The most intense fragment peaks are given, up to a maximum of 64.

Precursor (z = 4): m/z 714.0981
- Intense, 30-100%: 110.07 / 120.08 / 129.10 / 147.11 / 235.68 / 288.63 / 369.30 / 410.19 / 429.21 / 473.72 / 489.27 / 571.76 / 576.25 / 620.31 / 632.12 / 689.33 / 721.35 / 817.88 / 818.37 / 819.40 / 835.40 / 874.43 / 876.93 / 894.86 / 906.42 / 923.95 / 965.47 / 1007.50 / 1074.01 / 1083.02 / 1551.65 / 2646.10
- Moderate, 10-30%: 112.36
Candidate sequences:
1. KDGQM(ox)LPGEDEPLHALVTANTMENVK	90%
Formula: C120H197N33O43S2 | Mass error: -1.8 ppm | Matched intensity: 72% | Bonds covered: 12 of 25 | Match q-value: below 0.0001 | Species: Homo sapiens
Interpreted peaks: y1 = 147.11; y4 = 489.27; y5 = 620.31; y6 = 721.35; y7 = 835.40; y8 = 906.42; y9 = 1007.50; y20 2+ = 1083.02; b4 = 429.21; b5 = 576.25; b5 2+ = 288.63; b6 = 689.33; b15 2+ = 817.88; b16 2+ = 874.43; b17 2+ = 923.95; y1-H2O = 129.10; y7-NH3 = 818.37; y20-H2O 2+ = 1074.01; b18-H2O 2+ = 965.47; immonium H = 110.07

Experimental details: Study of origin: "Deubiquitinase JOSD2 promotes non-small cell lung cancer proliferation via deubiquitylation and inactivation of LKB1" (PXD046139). This one is from Homo sapiens. Sample conditions: material: cell lysate affinity pull-down. The proteins had been digested by trypsin. Measured on Q Exactive Plus (HCD).